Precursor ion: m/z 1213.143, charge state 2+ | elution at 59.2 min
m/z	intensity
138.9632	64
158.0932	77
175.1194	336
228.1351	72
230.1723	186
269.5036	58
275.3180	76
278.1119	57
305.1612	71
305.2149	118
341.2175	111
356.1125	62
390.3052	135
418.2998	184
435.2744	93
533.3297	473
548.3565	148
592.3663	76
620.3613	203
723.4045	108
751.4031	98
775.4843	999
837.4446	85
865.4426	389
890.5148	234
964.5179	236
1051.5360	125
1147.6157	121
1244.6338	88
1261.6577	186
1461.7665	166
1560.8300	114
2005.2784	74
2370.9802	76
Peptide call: (+304.21)-LDSMNVSLNQEDLNLLFR 99%
Chemical formula: C99[13C]7H174N26[15N]2O34S
Monoisotopic mass: 2424.2644 Da
Explained intensity: 89%
Cleavages seen: 14 of 17
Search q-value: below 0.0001
Species: Mus musculus
Observed mass: 2424.271 Da
Order taken from the database: Q10-E11, L13-N14, L16-F17
Fragment matches:
m/z 158.0932: y1-NH3
m/z 175.1194: y1
m/z 228.1351: LN internal
m/z 305.1612: y2-NH3
m/z 305.2149: cleaved tag
m/z 341.2175: LNL internal
m/z 390.3052: a1
m/z 418.2998: b1
m/z 435.2744: y3
m/z 533.3297: b2
m/z 548.3565: y4
m/z 592.3663: a3
m/z 620.3613: b3
m/z 723.4045: a4
m/z 751.4031: b4
m/z 775.4843: y6
m/z 837.4446: a5
m/z 865.4426: b5
m/z 890.5148: y7
m/z 964.5179: b6
m/z 1051.5360: b7
m/z 1147.6157: y9
m/z 1244.6338: y10-NH3
m/z 1261.6577: y10
m/z 1461.7665: y12
m/z 1560.8300: y13

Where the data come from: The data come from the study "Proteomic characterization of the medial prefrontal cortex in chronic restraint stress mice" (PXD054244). The biological material was derived from Mus musculus. Sample details: material: medial prefrontal cortex. The sample was digested using trypsin. Instrument used: Orbitrap Fusion Lumos.